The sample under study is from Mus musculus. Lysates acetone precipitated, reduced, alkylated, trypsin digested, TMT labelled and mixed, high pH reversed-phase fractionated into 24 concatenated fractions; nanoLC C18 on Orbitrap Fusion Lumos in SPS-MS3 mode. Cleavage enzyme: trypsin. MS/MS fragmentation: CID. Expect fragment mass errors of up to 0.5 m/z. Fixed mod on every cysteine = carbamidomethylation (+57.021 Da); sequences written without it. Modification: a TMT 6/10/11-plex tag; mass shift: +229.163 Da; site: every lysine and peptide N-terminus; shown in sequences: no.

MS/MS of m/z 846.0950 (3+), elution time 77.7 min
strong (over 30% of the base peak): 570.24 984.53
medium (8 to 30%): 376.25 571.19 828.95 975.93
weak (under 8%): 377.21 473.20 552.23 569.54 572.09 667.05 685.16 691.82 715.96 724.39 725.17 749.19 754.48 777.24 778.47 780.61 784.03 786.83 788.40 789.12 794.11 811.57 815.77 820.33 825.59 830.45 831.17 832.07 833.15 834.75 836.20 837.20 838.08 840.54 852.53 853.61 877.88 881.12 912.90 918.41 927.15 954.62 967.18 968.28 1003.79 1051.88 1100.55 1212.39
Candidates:
* LQMFFANNHDQEFDPPK (99%)
Chemical formula: C110[13C]8H172N26[15N]2O32S
Calculated mass: 2535.2622 Da
Precursor mass error: +0.4 ppm
Matched intensity: 26%
Backbone bonds with an ion: 4 of 16
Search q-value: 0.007
Order taken from the database: L1-D10, E12-D14
Ions assigned: 376.25 is y1 | 377.21 is y1 isotope | 570.24 is y3 | 571.19 is y3 isotope | 724.39 is b10++ | 788.40 is b11++ | 975.93 is b14-NH3++